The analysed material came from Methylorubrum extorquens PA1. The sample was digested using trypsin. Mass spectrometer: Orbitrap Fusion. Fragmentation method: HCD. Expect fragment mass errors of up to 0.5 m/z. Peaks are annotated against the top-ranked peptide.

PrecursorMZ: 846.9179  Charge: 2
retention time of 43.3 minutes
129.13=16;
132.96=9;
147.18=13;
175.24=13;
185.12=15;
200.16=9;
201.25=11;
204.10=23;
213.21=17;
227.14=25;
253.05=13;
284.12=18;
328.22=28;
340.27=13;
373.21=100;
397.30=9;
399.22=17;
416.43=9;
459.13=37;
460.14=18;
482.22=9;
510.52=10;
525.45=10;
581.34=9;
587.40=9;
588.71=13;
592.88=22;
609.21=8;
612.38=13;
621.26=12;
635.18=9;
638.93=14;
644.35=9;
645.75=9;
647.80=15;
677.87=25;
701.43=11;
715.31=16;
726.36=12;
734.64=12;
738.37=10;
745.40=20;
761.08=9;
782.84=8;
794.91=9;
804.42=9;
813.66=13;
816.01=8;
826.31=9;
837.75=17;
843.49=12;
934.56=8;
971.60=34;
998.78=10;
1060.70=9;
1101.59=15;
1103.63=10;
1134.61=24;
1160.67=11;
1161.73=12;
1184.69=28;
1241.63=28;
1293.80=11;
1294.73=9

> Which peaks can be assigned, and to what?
{"147.18": "y(1) +K", "373.21": "y(3) +PE", "644.35": "y(6) +ATV", "715.31": "y(7) +A", "843.49": "y(8) +Q", "971.60": "y(10) +GA", "1134.61": "y(11) +Y", "647.80": "y(12)++ +C[+57.0215]", "213.21": "b(2) +IV", "328.22": "b(3) +D", "399.22": "b(4) +A", "129.13": "y(1)-H2O", "185.12": "a(2)"}

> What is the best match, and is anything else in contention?
IVDAC[+57.0215]YGAQAATVPEK
P(correct): 99%
Other candidates: nothing close

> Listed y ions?
y1, y3, y6, y7, y8, y10, y11 and y12.

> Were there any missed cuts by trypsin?
No.